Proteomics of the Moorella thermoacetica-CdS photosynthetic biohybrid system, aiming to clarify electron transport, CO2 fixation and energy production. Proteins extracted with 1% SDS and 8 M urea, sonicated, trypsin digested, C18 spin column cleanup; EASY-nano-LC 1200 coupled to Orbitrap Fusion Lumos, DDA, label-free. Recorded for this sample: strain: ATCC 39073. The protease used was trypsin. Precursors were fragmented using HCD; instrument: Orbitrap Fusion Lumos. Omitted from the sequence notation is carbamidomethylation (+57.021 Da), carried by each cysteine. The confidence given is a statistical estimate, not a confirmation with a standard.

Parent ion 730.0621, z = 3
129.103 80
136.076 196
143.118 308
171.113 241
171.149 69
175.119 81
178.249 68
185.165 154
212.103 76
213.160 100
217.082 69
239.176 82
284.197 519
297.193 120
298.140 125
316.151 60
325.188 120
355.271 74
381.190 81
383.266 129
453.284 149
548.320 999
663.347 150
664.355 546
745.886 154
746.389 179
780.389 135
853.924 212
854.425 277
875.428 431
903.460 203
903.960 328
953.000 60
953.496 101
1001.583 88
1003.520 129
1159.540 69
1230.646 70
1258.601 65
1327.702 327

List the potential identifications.
GILVVSEYPGGLKPDDPIYR, 99%

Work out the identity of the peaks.
- imm. Y, 136.076
- a2, 143.118
- b2, 171.113
- y1, 175.119
- internal LV-CO, 185.165
- internal PGG, 212.103
- internal LV, 213.160
- internal SE, 217.082
- b3, 284.197
- internal VSE-H2O, 298.140
- internal VSE, 316.151
- internal PGGL, 325.188
- a4, 355.271
- b4, 383.266
- internal PGGLK, 453.284
- y4, 548.320
- y5, 663.347
- y12++, 664.355
- y13++, 745.886
- y13++ 13C, 746.389
- y15++, 853.924
- y15++ 13C, 854.425
- y7, 875.428
- y16++, 903.460
- y16++ 13C, 903.960
- y17++, 953.000
- y17++ 13C, 953.496
- y8, 1003.520
- y11, 1230.646
- y12, 1327.702